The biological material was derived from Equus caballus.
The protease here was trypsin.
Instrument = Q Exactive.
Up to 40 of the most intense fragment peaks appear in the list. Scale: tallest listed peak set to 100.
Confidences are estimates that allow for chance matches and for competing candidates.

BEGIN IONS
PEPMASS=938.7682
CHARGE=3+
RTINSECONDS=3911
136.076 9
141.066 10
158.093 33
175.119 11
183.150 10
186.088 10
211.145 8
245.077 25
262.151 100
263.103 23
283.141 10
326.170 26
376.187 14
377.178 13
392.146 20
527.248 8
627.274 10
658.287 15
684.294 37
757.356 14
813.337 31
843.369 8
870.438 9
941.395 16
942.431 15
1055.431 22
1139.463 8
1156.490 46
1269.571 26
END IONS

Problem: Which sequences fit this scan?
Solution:
1. NAPLDSNMVIFDEVITNQEGSYDSR, very strong, 99%

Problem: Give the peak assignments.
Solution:
mz,ion
262.151,y2
1156.490,y10
684.294,y6
158.093,a2
813.337,y7
326.170,int. PLD
1269.571,y11
245.077,int. DE
263.103,int. FD
1055.431,y9
392.146,int. FDE
941.395,y8
942.431,b9
658.287,int. PLDSNM
376.187,int. IFD
377.178,y3
175.119,y1
283.141,b3
627.274,y5
183.150,int. PL-28
186.088,b2
136.076,immonium Y
843.369,b8
527.248,int. PLDSN
211.145,int. PL
1139.463,y10-17

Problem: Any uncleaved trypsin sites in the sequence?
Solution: No missed sites.

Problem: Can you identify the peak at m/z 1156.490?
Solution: What appears at m/z 1156.490 is y10, namely the last 10 residues (TNQEGSYDSR), charge 1+.